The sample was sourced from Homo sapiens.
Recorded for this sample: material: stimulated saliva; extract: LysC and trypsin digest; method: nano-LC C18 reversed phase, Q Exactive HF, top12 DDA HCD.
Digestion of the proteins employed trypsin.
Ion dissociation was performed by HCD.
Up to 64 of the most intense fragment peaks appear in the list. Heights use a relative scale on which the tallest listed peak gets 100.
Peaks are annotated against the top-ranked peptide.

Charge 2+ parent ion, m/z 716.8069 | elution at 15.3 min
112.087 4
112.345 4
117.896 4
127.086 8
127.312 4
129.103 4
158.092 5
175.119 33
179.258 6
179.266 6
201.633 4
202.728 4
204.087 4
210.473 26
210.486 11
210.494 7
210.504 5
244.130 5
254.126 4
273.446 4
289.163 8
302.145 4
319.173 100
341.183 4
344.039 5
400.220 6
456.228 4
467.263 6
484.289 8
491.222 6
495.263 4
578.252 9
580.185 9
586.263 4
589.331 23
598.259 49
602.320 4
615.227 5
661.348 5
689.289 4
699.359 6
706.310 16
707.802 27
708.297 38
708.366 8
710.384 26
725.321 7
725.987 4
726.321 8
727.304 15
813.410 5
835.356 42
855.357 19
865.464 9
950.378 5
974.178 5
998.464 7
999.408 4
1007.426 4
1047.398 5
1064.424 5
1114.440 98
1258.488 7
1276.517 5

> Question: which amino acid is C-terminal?
Arginine (R)

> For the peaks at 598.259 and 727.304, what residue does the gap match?
The two peaks differ by 129.045; this matches glutamate (E), residue mass 129.043.

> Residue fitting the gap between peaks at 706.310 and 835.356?
The two peaks differ by 129.046; this matches glutamate (E), residue mass 129.043.

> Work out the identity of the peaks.
175.12 y1 +R
319.17 y3 +GS
491.22 y5 +GD
578.25 y6 +S
706.31 y7 +Q
835.36 y8 +E
950.38 y9 +D
1064.42 y10 +N
598.26 b5
727.30 b6 +E
855.36 b7 +Q
999.41 b9 +SG
1114.44 b10 +D
1258.49 b12 +GS
158.09 y1-NH3
302.15 y3-NH3
689.29 y7-NH3
1047.40 y10-NH3
707.80 precursor-H2O 2+
708.30 precursor-NH3 2+
112.09 R-NH3 immonium

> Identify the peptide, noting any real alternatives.
(pyro)-QTRNDEQSGDGSR
Chance of being right: 99%
Next best: nothing close

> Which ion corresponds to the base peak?
The peak at m/z 319.173 is y3: the last 3 residues (GSR), charge 1+.